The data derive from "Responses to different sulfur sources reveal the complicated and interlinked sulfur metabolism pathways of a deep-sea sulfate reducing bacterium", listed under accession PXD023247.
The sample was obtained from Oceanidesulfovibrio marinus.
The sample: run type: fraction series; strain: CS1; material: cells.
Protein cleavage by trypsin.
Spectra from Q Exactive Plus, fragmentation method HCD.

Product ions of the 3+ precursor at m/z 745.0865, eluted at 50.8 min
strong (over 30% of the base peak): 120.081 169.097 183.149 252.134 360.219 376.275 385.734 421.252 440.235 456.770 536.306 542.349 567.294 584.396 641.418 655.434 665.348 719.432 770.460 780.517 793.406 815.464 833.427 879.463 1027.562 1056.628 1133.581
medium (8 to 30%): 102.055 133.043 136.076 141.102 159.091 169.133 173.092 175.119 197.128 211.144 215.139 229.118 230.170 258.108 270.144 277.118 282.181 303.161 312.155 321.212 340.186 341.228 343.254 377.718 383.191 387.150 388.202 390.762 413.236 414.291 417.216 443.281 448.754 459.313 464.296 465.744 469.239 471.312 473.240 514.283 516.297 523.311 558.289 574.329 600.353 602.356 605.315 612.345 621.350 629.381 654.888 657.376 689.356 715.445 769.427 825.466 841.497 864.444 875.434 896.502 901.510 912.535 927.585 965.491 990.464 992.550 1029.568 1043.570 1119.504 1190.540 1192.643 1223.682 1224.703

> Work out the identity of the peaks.
376.275 -> y(1) | 523.311 -> y(2) | 719.432 -> y(4) | 360.219 -> y(4)^2 | 879.463 -> y(5) | 440.235 -> y(5)^2 | 992.550 -> y(6) | 443.281 -> b(3) | 542.349 -> b(4) | 641.418 -> b(5) | 770.460 -> b(6) | 841.497 -> b(7) | 912.535 -> b(8) | 1027.562 -> b(9) | 459.313 -> y(2)-CH4SO | 655.434 -> y(4)-CH4SO | 815.464 -> y(5)-CH4SO | 1223.682 -> b(11)-H2O | 258.108 -> int. AAD | 387.150 -> int. EAAD | 102.055 -> imm. E | 133.043 -> imm. C(cam) | 230.170 -> cleaved tag

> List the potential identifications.
- [+229.1629]-AAAVVEAADLTLC[+57.0215]PVM[+15.9949]K[+229.1629] (99%)
Likely co-fragmented peptide: [+229.1629]-VEM[+15.9949]LDPLAEDWDANLTR, charge 3, m/z 745.04; its peaks: 175.119 -> y(1) | 574.329 -> y(5) | 605.315 -> b(3) | 689.356 -> y(6) | 833.427 -> b(5) | 875.434 -> y(7) | 990.464 -> y(8) | 1043.570 -> b(7) | 1119.504 -> y(9) | 1190.540 -> y(10)